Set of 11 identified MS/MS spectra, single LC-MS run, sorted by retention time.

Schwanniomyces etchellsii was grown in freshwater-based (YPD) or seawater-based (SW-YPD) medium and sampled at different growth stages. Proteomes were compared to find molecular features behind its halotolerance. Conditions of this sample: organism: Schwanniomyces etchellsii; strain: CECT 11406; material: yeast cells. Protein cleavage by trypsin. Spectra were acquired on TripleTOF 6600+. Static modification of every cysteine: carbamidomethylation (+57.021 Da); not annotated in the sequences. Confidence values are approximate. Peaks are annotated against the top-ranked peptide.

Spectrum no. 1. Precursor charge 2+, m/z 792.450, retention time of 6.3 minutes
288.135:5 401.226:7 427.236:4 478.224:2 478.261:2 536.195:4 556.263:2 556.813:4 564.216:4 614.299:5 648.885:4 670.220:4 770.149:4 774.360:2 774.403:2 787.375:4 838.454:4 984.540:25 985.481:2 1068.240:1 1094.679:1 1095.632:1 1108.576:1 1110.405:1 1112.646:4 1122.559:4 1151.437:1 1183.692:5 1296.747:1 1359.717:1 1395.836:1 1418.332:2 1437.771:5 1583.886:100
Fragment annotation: 1112.646 [y10], 1183.692 [y11 +A], 1296.747 [y12 +L], 648.885 [y12^2+], 1395.836 [y13 +V], 288.135 [b3 +GMV], 401.226 [b4 +L], 984.540 [b10], 1437.771 [b14], 1095.632 [y10-NH3], 1583.886 [p]
Top candidate: GMVLAKPSTVTSHKK (confidence 90%)
Share of listed intensity explained: 73% | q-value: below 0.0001 | Order not fixed by the main ion series: G1-M2, K6-V10, T11-K14

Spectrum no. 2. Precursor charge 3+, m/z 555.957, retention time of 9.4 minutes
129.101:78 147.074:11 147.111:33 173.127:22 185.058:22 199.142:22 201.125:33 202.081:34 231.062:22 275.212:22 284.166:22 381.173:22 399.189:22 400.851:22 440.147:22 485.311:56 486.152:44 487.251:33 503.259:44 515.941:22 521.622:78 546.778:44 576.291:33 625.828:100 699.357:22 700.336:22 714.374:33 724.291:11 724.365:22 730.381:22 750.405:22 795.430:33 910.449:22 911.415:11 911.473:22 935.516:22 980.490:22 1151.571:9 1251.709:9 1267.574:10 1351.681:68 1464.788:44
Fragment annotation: 147.111 [y1 +K], 485.311 [y4 +PIQ], 935.516 [y8], 1151.571 [y10 +TD], 576.291 [y10^2+], 625.828 [y11^2+ +V], 1351.681 [y12 +T], 1464.788 [y13 +L], 202.081 [b2 +SN], 129.101 [y1-H2O], 185.058 [b2-NH3], 399.189 [b4-NH3]
Top candidate: SNLTVTDNAQHPIQK (confidence 99%)
Share of listed intensity explained: 40% | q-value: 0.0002 | Order not fixed by the main ion series: S1-N2, T6-D7, N8-H11, P12-Q14

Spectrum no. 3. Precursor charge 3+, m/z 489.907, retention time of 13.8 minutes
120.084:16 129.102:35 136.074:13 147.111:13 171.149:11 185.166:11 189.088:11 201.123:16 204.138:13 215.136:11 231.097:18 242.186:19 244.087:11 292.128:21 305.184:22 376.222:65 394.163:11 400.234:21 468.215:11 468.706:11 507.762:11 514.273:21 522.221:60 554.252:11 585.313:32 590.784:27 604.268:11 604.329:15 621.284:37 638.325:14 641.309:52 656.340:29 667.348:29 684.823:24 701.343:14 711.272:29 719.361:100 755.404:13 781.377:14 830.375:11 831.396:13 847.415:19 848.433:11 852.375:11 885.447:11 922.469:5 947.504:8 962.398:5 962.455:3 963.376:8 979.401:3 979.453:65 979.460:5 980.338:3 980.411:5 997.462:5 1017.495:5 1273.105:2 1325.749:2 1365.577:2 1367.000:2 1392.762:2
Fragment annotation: 147.111 [y1 +K], 204.138 [y2 +G], 305.184 [y3 +T], 376.222 [y4 +A], 604.329 [y6 +DI], 719.361 [y7 +D], 847.415 [y8 +Q], 231.097 [b2 +TE], 394.163 [b3 +Y], 522.221 [b4 +Q], 621.284 [b5 +V], 979.401 [b8 +QDD], 129.102 [y1-H2O], 701.343 [y7-H2O], 830.375 [y8-NH3], 604.268 [b5-NH3], 136.074 [imm Y]
Top candidate: TEYQVQDDIATGK (confidence 90%)
Share of listed intensity explained: 41% | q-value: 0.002 | Order not fixed by the main ion series: T1-E2

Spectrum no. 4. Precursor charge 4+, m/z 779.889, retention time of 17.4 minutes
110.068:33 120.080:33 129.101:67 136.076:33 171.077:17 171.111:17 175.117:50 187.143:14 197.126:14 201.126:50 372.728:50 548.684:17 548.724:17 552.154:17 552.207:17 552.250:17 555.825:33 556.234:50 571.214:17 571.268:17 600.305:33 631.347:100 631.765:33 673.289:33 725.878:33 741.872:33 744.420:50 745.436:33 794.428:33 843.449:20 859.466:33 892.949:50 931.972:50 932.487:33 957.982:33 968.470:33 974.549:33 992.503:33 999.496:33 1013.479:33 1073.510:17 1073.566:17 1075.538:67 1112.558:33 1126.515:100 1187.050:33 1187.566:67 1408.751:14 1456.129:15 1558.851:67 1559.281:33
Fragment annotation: 175.117 [y1 +R], 631.347 [y6], 372.728 [y7^2+ +I], 859.466 [y8 +D], 1075.538 [y10 +ES], 931.972 [y17^2+], 1126.515 [b10], 1187.050 [b21^2+], 136.076 [imm Y]
Top candidate: SMNEVHESVIKPGYTQLQESDIGAEAKR (confidence 90%)
Share of listed intensity explained: 29% | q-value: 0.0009 | Order not fixed by the main ion series: S1-I10, P12-Q18, E19-S20, G23-K27

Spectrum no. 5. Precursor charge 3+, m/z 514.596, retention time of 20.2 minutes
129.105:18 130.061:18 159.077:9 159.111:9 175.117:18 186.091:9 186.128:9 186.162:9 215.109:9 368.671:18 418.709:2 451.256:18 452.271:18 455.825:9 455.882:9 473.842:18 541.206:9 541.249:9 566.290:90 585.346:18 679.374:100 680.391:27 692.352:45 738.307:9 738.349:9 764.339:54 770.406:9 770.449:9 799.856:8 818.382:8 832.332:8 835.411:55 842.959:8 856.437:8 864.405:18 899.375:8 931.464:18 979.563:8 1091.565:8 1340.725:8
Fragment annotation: 175.117 [y1 +R], 566.290 [y4 +DLY], 679.374 [y5 +I], 692.352 [y11^2+], 159.077 [b2 +GT], 764.339 [b7]
Top candidate: GTDGRNYVIDLYR (confidence 90%)
Share of listed intensity explained: 42% | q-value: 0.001 | Order not fixed by the main ion series: G1-T2, D3-Y7, D10-Y12

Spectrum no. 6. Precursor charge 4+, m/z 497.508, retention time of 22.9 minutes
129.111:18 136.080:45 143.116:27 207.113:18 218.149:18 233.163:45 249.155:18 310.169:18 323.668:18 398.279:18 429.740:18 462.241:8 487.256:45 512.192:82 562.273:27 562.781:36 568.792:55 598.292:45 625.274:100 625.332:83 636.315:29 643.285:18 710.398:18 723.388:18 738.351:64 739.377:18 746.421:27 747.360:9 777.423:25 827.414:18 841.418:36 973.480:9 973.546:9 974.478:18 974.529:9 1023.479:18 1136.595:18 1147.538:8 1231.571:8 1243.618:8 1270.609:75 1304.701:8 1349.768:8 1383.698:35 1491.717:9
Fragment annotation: 429.740 [y7^2+], 487.256 [y8^2+ +D], 1136.595 [y9 +Y], 568.792 [y9^2+], 625.332 [y10^2+ +L], 512.192 [b4], 625.274 [b5 +I], 738.351 [b6 +L], 747.360 [b12^2+]
Top candidate: MHQDILLYDNHLIAYK (confidence 90%)
Share of listed intensity explained: 37% | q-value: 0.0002 | Order not fixed by the main ion series: M1-D4, N10-L12, I13-K16

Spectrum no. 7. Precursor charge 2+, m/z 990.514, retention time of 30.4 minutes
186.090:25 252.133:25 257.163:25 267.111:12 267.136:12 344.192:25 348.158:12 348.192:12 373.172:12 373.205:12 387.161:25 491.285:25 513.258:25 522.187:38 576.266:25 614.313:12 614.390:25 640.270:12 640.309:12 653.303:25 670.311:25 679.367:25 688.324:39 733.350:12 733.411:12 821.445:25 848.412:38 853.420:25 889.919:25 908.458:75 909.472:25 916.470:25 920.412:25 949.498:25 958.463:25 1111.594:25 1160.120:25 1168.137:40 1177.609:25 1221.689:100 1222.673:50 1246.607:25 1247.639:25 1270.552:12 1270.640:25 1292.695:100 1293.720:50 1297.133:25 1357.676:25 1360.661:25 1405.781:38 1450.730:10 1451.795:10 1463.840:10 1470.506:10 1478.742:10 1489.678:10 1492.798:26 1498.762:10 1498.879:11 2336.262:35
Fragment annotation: 491.285 [y5], 679.367 [y7 +ST], 821.445 [y9 +AA], 908.458 [y10 +S], 1221.689 [y13 +SLL], 1292.695 [y14 +A], 1405.781 [y15 +L], 1492.798 [y16 +S], 688.324 [b7], 373.205 [y4-NH3], 670.311 [b7-H2O], 387.161 [internal NSNA]
Top candidate: TNSNASLASLLSAASTTAATK (confidence 90%)
Share of listed intensity explained: 32% | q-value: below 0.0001 | Order not fixed by the main ion series: T1-A5, S9-L11, S15-T16, T17-K21

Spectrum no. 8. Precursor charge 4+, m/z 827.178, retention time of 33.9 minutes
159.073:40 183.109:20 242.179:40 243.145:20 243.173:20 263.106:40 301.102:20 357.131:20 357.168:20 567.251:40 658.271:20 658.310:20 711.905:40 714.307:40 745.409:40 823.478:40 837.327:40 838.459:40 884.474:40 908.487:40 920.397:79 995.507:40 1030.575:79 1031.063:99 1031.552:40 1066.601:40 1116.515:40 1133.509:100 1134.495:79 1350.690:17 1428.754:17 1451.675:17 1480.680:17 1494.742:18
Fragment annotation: 745.409 [y6], 908.487 [y7 +Y], 995.507 [y8 +S], 1350.690 [y11 +INQ], 658.310 [b6], 920.397 [b8 +FD], 1133.509 [b10 +VN], 1116.515 [b10-NH3]
Top candidate: VREDGTFDVNIPILKEEINQSYLDQLEK (confidence 90%)
Share of listed intensity explained: 29% | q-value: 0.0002 | Order not fixed by the main ion series: V1-T6, F7-D8, V9-N10, I11-E17, I18-Q20, L23-K28

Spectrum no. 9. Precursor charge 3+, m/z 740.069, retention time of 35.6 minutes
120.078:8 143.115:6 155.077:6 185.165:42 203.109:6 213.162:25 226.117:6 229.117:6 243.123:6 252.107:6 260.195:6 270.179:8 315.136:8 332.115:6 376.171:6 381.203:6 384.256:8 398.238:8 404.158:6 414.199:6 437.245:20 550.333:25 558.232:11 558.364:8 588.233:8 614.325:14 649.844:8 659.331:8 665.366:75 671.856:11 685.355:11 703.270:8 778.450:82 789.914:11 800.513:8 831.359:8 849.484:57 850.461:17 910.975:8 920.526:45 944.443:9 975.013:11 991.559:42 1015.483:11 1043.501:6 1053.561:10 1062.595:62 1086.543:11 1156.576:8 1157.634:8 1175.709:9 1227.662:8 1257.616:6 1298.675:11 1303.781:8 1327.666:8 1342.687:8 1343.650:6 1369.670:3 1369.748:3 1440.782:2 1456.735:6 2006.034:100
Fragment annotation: 437.245 [y3 +YVR], 550.333 [y4 +L], 665.366 [y5 +D], 778.450 [y6 +I], 849.484 [y7 +A], 920.526 [y8 +A], 991.559 [y9 +A], 1062.595 [y10 +A], 1303.781 [y12 +KL], 789.914 [y14^2+ +CD], 910.975 [y16^2+ +EL], 975.013 [y17^2+ +Q], 2006.034 [y18 +G], 213.162 [b2 +IV], 270.179 [b3 +G], 398.238 [b4 +Q], 1043.501 [b9], 1227.662 [b11 +LA], 614.325 [b11^2+], 1298.675 [b12 +A], 649.844 [b12^2+], 685.355 [b13^2+ +A], 185.165 [a2], 229.117 [internal ID], 404.158 [internal CDK], 414.199 [internal VGQE]
Top candidate: IVGQELCDKLAAAAIDLYVR (confidence 99%)
Share of listed intensity explained: 72% | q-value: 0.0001 | Order not fixed by the main ion series: I1-V2, E5-L6, C7-D8, Y18-R20

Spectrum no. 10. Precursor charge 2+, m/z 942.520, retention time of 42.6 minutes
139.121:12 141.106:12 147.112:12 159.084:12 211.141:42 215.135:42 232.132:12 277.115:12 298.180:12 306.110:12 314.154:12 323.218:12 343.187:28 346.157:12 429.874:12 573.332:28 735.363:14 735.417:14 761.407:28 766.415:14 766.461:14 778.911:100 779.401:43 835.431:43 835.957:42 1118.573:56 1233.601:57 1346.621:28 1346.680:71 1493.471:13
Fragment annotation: 573.332 [y5], 761.407 [y7 +ST], 1118.573 [y10 +EID], 1233.601 [y11 +D], 1346.680 [y12 +L], 778.911 [y14^2+ +PI], 215.135 [b2 +TI], 766.461 [b7], 211.141 [internal LP]
Top candidate: TILPILDEIDSTIEVGR (confidence 90%)
Share of listed intensity explained: 53% | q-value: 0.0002 | Order not fixed by the main ion series: T1-I2, P4-I5, E8-D10, S11-T12, I13-R17

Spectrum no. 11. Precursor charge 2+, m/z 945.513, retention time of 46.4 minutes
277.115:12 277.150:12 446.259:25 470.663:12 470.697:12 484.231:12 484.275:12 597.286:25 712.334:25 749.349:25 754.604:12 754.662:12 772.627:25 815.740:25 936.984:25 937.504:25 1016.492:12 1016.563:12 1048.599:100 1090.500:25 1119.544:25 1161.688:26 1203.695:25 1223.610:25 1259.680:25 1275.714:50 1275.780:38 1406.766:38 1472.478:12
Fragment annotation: 446.259 [y4], 1048.599 [y9], 1161.688 [y10 +I], 1275.714 [y11 +N], 1406.766 [y12 +M], 597.286 [b5-H2O], 936.984 [p-NH3^2+]
Top candidate: SPIWMNINYLVLDALK (confidence 90%)
Share of listed intensity explained: 40% | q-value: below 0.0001 | Order not fixed by the main ion series: S1-W4, N8-L12, D13-K16